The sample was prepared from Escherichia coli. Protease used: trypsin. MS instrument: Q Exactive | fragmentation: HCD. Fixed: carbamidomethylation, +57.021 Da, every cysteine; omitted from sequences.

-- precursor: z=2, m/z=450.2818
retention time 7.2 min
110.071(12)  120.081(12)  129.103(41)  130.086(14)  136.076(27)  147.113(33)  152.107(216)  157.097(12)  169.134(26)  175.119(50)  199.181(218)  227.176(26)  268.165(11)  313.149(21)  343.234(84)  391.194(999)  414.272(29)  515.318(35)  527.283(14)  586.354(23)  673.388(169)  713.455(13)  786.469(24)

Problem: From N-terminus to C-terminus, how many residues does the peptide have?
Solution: 8 residues in total.

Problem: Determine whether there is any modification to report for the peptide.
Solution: Yes, record crotonylation on K7.

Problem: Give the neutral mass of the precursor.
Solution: Multiplying (m/z − 1.00728) by 2 gives a neutral mass of 898.549 Da.

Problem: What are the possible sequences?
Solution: IISATAK[Crotonyl]K
Assignment confidence: 99%

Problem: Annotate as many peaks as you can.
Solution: 129.103 -> y1-H2O | 130.086 -> y1-NH3 | 147.113 -> y1 | 199.181 -> a2 | 227.176 -> b2 | 343.234 -> y2 | 414.272 -> y3 | 515.318 -> y4 | 586.354 -> y5 | 673.388 -> y6 | 786.469 -> y7

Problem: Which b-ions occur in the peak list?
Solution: b2.

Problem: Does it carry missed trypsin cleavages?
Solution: No, none.

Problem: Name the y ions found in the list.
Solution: y1, y2, y3, y4, y5, y6 and y7.

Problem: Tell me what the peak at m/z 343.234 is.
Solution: The ion at m/z 343.234 is y2, corresponding to the last 2 residues (KK), charge 1+.